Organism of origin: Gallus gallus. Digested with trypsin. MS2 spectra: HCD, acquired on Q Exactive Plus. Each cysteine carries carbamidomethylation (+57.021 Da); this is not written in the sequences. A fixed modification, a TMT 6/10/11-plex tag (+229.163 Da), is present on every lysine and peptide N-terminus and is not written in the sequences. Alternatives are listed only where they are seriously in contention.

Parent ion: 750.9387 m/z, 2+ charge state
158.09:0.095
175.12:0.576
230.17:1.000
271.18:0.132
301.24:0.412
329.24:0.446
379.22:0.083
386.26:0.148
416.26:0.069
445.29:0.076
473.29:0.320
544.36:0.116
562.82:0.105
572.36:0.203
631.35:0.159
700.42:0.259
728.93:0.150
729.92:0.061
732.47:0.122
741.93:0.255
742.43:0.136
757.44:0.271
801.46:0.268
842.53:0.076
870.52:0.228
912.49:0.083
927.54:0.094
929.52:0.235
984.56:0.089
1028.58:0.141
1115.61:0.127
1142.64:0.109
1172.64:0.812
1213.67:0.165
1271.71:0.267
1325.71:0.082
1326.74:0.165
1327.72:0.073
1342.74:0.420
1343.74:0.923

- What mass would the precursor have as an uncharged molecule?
  The calculation (m/z − 1.00728) × 2 returns 1499.863 Da.

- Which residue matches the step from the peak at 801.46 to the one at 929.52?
  Delta = 128.06; match: glutamine (Q) (residue mass 128.06).

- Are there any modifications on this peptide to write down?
  No, there is none to report.

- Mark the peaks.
  158.09 is y1-NH3 | 175.12 is y1 | 230.17 is cleaved tag | 271.18 is y2-NH3 | 301.24 is a1 | 329.24 is b1 | 386.26 is b2 | 416.26 is y4 | 445.29 is a3 | 473.29 is b3 | 544.36 is a4 | 572.36 is b4 | 631.35 is y7 | 700.42 is b5 | 741.93 is prec-H2O²⁺ | 742.43 is prec-NH3²⁺ | 757.44 is b6 | 801.46 is y9 | 842.53 is a7 | 870.52 is b7 | 912.49 is y10-NH3 | 927.54 is b8 | 929.52 is y10 | 984.56 is b9 | 1028.58 is y11 | 1115.61 is y12 | 1142.64 is b11 | 1172.64 is y13 | 1213.67 is b12

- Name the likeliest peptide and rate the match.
    VGSVQGLGGTGALR [confident, 99%]